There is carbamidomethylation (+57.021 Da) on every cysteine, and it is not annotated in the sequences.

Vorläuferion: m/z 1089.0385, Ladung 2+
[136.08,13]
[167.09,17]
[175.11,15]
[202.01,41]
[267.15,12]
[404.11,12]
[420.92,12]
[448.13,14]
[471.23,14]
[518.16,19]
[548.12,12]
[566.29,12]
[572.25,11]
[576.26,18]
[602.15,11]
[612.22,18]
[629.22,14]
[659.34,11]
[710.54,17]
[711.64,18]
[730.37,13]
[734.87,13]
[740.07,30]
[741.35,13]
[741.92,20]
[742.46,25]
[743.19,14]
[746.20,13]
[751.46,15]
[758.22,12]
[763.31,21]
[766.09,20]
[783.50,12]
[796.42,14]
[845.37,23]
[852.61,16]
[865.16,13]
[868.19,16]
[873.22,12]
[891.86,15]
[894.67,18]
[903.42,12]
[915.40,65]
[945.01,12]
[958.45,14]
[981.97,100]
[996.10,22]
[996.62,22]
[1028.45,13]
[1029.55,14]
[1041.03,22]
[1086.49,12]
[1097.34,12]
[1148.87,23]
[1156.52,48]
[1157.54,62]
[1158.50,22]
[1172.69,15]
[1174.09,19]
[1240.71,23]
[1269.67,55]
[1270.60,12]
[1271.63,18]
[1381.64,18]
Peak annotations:
- imm(Y), 136.08
- y(1), 175.11
- b(2), 202.01
- y(4)-NH3, 471.23
- y(5), 602.15
- y(6), 730.37
- b(7)-NH3, 763.31
- y(15)(2+), 868.19
- y(8), 915.40
- y(9), 1028.45
- y(10), 1156.52
- y(11), 1269.67
- y(11) iso1, 1270.60
Matches: {"SNIQSSYQIQLANQNQGQR": "firm"}
Formula: C89H145N31O33 | Source protein: Glycine dehydrogenase (decarboxylating) (gcvP, Q10UY1) | Residues: 7-25 | Species: Trichodesmium erythraeum | Measured neutral mass: 2176.062 Da | Stretches of unproven order: S1-N2, I3-Q4, S5-Q8, A12-N13, N15-Q18

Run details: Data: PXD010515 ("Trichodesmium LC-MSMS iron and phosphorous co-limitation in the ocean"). The sample is from Trichodesmium erythraeum IMS101. The digestion used trypsin. Data were collected on Orbitrap Fusion. Fragment tolerance: 0.5 m/z.